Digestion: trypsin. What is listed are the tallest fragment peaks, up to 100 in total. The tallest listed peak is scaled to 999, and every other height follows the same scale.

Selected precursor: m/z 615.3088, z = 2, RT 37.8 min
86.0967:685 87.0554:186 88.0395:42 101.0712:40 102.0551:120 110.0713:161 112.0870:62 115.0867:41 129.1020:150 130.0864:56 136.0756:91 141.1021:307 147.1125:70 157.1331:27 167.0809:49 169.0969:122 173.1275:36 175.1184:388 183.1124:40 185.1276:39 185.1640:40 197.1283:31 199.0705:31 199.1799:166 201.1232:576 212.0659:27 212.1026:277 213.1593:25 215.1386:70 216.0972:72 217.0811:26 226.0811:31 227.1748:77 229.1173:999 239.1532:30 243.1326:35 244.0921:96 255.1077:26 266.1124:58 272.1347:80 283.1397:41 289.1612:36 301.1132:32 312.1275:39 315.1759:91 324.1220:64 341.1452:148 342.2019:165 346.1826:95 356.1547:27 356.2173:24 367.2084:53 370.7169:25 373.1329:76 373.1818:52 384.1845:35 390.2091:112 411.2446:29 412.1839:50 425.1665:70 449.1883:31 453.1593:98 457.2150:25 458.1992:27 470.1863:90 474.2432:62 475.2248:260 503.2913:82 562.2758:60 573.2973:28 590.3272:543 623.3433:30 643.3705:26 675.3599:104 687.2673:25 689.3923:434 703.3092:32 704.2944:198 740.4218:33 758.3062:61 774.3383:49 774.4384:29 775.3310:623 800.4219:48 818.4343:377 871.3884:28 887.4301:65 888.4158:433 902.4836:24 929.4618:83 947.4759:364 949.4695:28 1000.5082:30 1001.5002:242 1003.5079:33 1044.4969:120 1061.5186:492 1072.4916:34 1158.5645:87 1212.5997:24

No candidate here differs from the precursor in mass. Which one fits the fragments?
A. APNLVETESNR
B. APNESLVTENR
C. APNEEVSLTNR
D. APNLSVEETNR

Choose C, APNEEVSLTNR.

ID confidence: 99%
Annotated peaks: imm. L/I 86.0967 | imm. N 87.0554 | imm. E 102.0551 | imm. R-NH3 112.0870 | a2 141.1021 | b2 169.0969 | y1 175.1184 | b3-NH3 266.1124 | y2-NH3 272.1347 | b3 283.1397 | y2 289.1612 | int PNE 341.1452 | int NEE 373.1329 | y3-NH3 373.1818 | a4 384.1845 | y3 390.2091 | b4 412.1839 | int PNEE 470.1863 | y8^2 474.2432 | y4 503.2913 | y5-NH3 573.2973 | y5 590.3272 | y6 689.3923 | y7-H2O 800.4219 | y7 818.4343 | y8-H2O 929.4618 | y8 947.4759 | y9-NH3 1044.4969 | y9 1061.5186 | y10 1158.5645